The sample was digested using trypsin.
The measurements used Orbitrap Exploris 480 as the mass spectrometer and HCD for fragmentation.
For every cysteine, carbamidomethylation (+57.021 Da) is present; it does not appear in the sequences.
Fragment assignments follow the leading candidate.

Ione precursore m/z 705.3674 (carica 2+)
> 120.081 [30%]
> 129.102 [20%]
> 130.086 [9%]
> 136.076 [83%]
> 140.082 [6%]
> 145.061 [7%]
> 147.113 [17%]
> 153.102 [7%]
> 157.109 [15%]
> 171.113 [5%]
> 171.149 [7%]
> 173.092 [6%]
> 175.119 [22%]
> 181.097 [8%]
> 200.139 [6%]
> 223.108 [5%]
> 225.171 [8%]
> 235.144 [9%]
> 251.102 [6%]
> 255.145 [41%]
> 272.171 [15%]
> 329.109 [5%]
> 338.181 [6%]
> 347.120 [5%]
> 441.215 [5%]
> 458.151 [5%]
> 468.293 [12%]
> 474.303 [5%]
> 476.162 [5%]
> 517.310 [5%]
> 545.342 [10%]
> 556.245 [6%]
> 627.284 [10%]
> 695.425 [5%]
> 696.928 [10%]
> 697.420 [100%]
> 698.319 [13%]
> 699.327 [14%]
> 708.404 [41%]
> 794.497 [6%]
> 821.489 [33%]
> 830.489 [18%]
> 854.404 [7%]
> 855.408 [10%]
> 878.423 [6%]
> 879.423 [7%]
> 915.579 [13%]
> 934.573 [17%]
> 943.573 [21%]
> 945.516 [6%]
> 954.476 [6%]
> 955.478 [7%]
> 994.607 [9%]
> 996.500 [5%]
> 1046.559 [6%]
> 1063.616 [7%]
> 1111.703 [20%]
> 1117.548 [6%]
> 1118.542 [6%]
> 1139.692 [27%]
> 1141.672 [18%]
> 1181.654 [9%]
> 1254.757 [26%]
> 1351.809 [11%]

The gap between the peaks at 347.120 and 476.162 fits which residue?
Here the gap is 129.042, a match for glutamate (E) with its residue mass of 129.043.

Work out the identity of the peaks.
175.119	y1 +R
474.303	y4 +SLV
545.342	y5 +A
708.404	y6 +Y
821.489	y7 +I
934.573	y8 +L
1063.616	y9 +E
145.061	b2 +SG
347.120	b4 +SD
476.162	b5 +E
157.109	y1-H2O
329.109	b4-H2O
458.151	b5-H2O
1118.542	b11-H2O
136.076	imm. Y

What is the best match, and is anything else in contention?
SGSDELIYASLVR (confidence 99%)
Likely interfering peptide: RLFSLVNIPVPR/2 at m/z 705.93, with y2 272.171, y4 468.293, b7 830.489, b8 943.573, y9 994.607, b10 1139.692, y10 1141.672, y11 1254.757